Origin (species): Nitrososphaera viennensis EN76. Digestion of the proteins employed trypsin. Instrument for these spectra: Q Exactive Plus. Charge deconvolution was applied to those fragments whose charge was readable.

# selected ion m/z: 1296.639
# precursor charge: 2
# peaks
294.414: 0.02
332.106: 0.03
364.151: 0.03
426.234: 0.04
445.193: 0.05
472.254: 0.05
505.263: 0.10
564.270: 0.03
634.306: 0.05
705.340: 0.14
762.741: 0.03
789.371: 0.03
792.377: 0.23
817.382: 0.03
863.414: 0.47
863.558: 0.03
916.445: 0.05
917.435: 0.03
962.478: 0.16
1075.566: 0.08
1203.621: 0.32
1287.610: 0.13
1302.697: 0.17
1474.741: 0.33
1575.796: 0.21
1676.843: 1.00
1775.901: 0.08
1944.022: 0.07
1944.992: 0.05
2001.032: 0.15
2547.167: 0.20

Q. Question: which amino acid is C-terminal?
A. Lysine [K].

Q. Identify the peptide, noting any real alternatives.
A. LDSEFGPAVTTGDVGALVASAETQEK (prob. 99%)

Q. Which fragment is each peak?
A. 1676.84 [y17] | 863.41 [y8] | 1474.74 [y15] | 1203.62 [y12] | 792.38 [y7] | 1575.80 [y16] | 1302.70 [y13] | 962.48 [y9] | 2001.03 [y21] | 705.34 [y6] | 505.26 [y4] | 1775.90 [y18] | 1075.57 [y10] | 1944.02 [y20] | 634.31 [y5] | 916.45 [b9] | 445.19 [b4] | 364.15 [internal-SEF] | 817.38 [b8]

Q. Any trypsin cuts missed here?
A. No.

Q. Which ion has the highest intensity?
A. m/z 1676.843 represents y17, namely the last 17 residues (TTGDVGALVASAETQEK), charge 1+.